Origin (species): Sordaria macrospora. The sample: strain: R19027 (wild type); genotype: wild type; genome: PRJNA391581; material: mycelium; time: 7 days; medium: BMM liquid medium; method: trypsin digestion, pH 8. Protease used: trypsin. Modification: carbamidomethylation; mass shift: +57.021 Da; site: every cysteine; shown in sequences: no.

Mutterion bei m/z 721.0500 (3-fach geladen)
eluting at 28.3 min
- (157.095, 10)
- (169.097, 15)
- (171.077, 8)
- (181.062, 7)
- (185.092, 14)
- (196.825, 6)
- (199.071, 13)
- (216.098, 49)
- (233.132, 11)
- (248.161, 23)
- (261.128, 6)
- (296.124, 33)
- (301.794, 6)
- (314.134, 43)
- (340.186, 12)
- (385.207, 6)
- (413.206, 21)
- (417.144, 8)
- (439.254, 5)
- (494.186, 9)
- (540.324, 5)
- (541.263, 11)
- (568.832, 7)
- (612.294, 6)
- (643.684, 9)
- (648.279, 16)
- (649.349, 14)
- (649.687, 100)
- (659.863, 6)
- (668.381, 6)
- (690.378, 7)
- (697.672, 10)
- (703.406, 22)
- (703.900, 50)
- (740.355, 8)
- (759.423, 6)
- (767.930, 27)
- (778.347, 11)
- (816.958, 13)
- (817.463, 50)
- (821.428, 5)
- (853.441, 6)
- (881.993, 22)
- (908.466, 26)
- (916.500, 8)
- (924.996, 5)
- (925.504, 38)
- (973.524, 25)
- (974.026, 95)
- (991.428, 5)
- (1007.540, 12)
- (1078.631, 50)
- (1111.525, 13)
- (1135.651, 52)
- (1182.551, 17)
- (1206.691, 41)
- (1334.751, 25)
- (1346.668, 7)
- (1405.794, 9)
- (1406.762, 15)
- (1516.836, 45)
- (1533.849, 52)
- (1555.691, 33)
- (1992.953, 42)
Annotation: {"y2 +TK": 248.16, "y11": 1078.63, "y12 +G": 1135.65, "y13 +A": 1206.69, "y14 +Q": 1334.75, "y15 +A": 1405.79, "y15^2": 703.41, "y16 +Q": 1533.85, "y17^2 +V": 816.96, "y19^2 +SE": 925.00, "y20^2 +P": 973.52, "y20^3": 649.35, "b2 +TN": 216.10, "y16-17": 1516.84, "b2-17": 199.07, "b3-17": 296.12, "int PSE": 314.13, "int PSEVQ": 541.26, "int PSEVQA": 612.29}
Proposed sequence: TNPSEVQAQAGPGPARPAALTK (probable)
Modified residues: none | Molecular formula: C92H153N29O31 | Monoisotopic mass: 2160.1287 Da | Precursor mass error: -0.3 ppm | Cleavages seen: 10 of 21 | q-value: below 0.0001 | Organism: Sordaria macrospora